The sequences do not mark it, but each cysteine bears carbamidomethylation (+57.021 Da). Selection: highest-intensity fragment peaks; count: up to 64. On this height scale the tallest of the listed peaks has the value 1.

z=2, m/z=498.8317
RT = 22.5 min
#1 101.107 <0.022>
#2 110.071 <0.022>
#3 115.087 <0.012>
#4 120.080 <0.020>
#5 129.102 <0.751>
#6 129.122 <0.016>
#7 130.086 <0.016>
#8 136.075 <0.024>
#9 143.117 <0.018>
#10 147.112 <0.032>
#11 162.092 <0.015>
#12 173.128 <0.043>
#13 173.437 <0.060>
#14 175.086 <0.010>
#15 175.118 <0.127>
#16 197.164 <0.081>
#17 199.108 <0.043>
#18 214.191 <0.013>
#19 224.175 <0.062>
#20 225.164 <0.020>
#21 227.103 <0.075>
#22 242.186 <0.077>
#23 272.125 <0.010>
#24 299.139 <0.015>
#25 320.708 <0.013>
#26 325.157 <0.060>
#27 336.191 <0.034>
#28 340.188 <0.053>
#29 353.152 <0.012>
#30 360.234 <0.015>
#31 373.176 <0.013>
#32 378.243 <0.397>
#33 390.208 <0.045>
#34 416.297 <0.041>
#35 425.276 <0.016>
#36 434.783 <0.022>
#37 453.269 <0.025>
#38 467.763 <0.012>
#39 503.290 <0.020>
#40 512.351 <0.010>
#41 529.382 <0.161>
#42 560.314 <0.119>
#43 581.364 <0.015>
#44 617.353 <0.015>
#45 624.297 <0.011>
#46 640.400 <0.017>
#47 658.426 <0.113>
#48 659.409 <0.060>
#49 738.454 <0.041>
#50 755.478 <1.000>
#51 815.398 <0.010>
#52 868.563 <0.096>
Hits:
#1 KLPELLKR (prob. 99%)
Intensity explained: 60%; Backbone bonds with an ion: 6 of 7; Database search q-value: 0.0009; From protein: UDP-3-O-acylglucosamine N-acyltransferase (lpxD, Q8R6D9); Residues: 317-324; Species: Fusobacterium nucleatum; Observed mass: 995.649 Da
Annotated peaks: 101.107 = a1, 175.118 = y1, 199.108 = internal-PE-28, 214.191 = a2, 224.175 = b2-18, 227.103 = internal-PE, 242.186 = b2, 320.708 = y5-18(2+), 340.188 = internal-LPE, 378.243 = y6(2+), 416.297 = y3, 434.783 = y7(2+), 453.269 = internal-LPEL, 512.351 = y4-17, 529.382 = y4, 581.364 = b5, 658.426 = y5, 738.454 = y6-17, 755.478 = y6, 868.563 = y7

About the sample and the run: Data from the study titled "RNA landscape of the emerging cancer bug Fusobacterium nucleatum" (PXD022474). Biological source: Fusobacterium nucleatum subsp. nucleatum ATCC 23726. Sample details: strain: ATCC 23726. Proteolysis was carried out with trypsin. Mass spectrometer Orbitrap Fusion, fragmentation HCD.